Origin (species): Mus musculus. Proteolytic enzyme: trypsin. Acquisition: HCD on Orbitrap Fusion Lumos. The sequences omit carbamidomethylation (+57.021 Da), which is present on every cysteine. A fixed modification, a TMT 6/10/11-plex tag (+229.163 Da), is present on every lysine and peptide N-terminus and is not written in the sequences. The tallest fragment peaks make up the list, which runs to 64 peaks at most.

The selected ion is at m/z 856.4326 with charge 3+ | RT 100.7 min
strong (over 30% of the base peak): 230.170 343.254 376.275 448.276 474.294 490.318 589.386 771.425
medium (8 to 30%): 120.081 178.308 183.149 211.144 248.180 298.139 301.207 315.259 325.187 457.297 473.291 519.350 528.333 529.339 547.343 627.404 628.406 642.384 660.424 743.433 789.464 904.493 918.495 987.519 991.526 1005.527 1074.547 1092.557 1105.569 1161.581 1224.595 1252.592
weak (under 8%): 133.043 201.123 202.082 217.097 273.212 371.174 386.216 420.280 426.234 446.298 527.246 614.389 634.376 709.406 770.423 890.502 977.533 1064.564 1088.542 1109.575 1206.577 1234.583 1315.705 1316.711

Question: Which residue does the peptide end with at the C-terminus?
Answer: Lysine, symbol K.

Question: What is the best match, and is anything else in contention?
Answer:
- IMPAEFSSCPLNSDEAVNK: 99%

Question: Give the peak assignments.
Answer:
mz,ion
376.275,y1 +K
490.318,y2 +N
589.386,y3 +V
660.424,y4 +A
789.464,y5 +E
904.493,y6 +D
991.526,y7 +S
1105.569,y8 +N
1315.705,y10 +PL
343.254,b1 +I
474.294,b2 +M
642.384,b4 +PA
771.425,b5 +E
918.495,b6 +F
1005.527,b7 +S
1092.557,b8 +S
1252.592,b9 +C
473.291,y2-NH3
1088.542,y8-NH3
987.519,b7-H2O
1074.547,b8-H2O
1234.583,b9-H2O
315.259,a1
446.298,a2
614.389,a4
743.433,a5
890.502,a6
977.533,a7
1064.564,a8
1224.595,a9
183.149,int(PL-CO)
202.082,int(NS)
211.144,int(PL)
298.139,int(PAE)
325.187,int(PLN)
371.174,int(CPL)
527.246,int(PLNSD)
120.081,Imm-F
133.043,Imm-C(cam)
230.170,tag ion
1316.711,y10 M+1

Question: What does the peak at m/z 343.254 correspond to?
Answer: m/z 343.254: b1, the first residue (I), charge 1+.